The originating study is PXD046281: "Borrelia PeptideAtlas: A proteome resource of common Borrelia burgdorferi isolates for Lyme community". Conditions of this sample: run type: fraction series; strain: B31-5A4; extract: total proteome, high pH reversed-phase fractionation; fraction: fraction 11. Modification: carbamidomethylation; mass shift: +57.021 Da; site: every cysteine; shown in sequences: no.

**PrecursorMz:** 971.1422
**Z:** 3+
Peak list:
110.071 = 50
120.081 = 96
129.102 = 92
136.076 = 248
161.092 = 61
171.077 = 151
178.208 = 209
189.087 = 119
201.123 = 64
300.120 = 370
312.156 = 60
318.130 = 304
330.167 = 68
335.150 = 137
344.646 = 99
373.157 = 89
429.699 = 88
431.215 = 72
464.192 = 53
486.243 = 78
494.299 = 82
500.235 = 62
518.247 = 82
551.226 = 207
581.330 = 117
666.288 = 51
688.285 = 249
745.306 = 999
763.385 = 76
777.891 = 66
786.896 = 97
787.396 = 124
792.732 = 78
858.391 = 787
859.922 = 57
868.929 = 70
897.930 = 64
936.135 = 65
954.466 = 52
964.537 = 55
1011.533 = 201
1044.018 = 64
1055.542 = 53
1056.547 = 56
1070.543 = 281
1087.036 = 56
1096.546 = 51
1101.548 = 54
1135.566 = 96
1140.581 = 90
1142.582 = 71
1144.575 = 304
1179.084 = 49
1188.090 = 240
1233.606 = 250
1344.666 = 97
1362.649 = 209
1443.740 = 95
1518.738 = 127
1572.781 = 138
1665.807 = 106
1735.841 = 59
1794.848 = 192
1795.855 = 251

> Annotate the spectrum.
* 335.150 = y2+ +CR
* 464.192 = y3+ +E
* 551.226 = y4+ +S
* 688.285 = y5+ +H
* 344.646 = y5++
* 745.306 = y6+ +G
* 373.157 = y6++
* 858.391 = y7+ +L
* 429.699 = y7++
* 486.243 = y8++ +I
* 1070.543 = y9+ +V
* 1233.606 = y10+ +Y
* 1362.649 = y11+ +E
* 1518.738 = y13+ +GV
* 1665.807 = y14+ +F
* 1794.848 = y15+ +E
* 897.930 = y15++
* 954.466 = y16++ +L
* 201.123 = internal IS
* 312.156 = internal SEI-H2O
* 330.167 = internal SEI
* 110.071 = H immonium
* 120.081 = F immonium
* 136.076 = Y immonium
* 1795.855 = y15+ isotope

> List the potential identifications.
  [Acetyl]-TSEISPSM[Oxidation]LLEFGVEYVILGHSECR - good, 90%